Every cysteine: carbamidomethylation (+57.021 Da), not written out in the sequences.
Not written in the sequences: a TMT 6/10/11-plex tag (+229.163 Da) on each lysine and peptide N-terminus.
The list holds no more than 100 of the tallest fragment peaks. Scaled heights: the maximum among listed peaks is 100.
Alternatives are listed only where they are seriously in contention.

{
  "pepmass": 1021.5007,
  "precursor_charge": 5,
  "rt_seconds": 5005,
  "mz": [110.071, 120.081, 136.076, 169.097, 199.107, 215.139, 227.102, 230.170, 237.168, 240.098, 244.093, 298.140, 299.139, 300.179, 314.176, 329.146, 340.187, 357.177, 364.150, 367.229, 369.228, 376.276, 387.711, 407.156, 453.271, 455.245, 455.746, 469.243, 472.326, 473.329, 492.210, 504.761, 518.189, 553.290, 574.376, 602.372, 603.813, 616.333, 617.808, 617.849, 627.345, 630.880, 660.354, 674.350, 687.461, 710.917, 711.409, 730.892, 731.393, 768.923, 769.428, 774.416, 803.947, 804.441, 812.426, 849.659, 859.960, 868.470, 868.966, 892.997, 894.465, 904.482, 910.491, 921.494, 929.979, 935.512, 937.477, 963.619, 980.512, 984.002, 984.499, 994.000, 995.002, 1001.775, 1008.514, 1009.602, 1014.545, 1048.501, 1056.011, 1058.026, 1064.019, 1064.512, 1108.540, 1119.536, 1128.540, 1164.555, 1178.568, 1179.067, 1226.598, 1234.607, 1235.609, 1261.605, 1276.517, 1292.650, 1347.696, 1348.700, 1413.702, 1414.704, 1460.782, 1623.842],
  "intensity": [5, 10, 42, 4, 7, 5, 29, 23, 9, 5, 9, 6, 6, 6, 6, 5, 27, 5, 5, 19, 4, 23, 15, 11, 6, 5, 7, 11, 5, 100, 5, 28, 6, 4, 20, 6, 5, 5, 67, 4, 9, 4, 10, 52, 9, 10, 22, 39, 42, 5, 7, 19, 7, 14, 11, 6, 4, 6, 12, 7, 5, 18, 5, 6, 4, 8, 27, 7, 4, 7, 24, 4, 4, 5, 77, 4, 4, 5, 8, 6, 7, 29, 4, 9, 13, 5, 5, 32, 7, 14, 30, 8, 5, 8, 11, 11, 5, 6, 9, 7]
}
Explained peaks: none
Peptide call: unidentified
Measured neutral mass: 5102.467 Da

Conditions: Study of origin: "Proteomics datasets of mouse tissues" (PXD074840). The sample analysed here came from Mus musculus. Conditions of this sample: strain: C57BL/6N; sex: male and female mixed in TMT set. Digestion of the proteins employed trypsin. MS instrument: Orbitrap Exploris 240 | fragmentation: HCD.